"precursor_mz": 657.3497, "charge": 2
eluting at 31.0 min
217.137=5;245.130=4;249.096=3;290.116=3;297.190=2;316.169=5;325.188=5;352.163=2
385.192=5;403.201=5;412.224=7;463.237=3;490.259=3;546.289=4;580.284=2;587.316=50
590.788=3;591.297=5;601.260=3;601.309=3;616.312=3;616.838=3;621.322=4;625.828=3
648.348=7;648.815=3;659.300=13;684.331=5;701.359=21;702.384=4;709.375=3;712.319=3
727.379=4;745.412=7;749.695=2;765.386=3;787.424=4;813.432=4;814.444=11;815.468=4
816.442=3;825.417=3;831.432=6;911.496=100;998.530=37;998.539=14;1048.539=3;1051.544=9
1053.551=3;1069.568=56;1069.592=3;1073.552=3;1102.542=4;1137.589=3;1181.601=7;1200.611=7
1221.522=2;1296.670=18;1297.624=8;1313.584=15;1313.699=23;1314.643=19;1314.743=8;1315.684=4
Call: IMASPLNPANSAK
ID confidence: firm
Mods: none
Matched intensity: 62%
Precursor neutral mass: 1312.685 Da
Residues the ladder does not order: A9-K13
Ions assigned:
911.496 y9
1069.568 y11
587.316 y6
998.530 y10
1313.699 precursor
701.359 y7
814.444 y8
1051.544 y11-18
648.348 precursor-18^2
1200.611 y12
403.201 b4
684.331 y7-17
316.169 b3
217.137 a2
325.188 internal-PLN
385.192 b4-18
727.379 b7
245.130 b2
709.375 b7-18
490.259 y5
290.116 internal-MAS

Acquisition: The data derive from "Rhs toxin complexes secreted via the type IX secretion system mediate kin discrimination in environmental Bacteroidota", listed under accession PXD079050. Sample species: Chryseobacterium nematophagum. Sample conditions: material: culture supernatant (secreted proteins); genotype: wild type; time: overnight culture; extract: TCA precipitation. Digestion protease: trypsin. Source instrument: timsTOF HT.